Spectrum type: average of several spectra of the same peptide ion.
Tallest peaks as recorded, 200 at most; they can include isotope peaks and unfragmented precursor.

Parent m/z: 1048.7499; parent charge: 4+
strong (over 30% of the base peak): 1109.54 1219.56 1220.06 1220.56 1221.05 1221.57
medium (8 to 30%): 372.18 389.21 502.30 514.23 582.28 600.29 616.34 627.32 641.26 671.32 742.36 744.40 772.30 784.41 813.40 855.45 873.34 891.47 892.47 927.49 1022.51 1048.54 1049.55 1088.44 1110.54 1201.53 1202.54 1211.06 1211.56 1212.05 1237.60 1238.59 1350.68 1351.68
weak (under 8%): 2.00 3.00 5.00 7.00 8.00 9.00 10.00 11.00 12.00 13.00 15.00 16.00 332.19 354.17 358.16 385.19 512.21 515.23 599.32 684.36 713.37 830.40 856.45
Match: EIEIDLAAAPMGVEIMAPPGMEEMTSQLQSMFQNLGGQK (0.90)
Calculated mass: 4190.9706 Da
Source protein: ATP-dependent protease ATPase subunit HslU (hslU, P0A6H5)
Order not fixed by the main ion series: E1-E3, I4-D5, A9-A17, P18-Q27, G37-K39
Peak assignments:
- y22(2+)+i, 1220.06
- y22(2+)+2i, 1220.56
- y22(2+), 1219.56
- y22(2+)+3i, 1221.05
- y10, 1109.54
- y4, 389.21
- internal PMGVE, 514.23
- y8, 891.47
- y6, 616.34
- y10+i, 1110.54
- y11, 1237.60
- y22-NH3(2+)+i, 1211.56
- b8, 855.45
- internal PMGVEI, 627.32
- b3, 372.18
- y8+i, 892.47
- y9, 1022.51
- b5, 600.29
- y7, 744.40
- internal PPGMEE, 641.26
- y22-NH3(2+), 1211.06
- b7, 784.41
- y11+i, 1238.59
- y12, 1350.68
- b5-H2O, 582.28
- y5, 502.30
- y22-NH3(2+)+2i, 1212.05
- y12+i, 1351.68
- b8+i, 856.45
- b6, 713.37
- internal PMGV, 385.19
- internal PPGME, 512.21
- b3-H2O, 354.17
- y3, 332.19
- y6-NH3, 599.32
- internal EID, 358.16
- internal PMGVE+i, 515.23

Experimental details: Sample species: Escherichia coli. Dissociation method: HCD.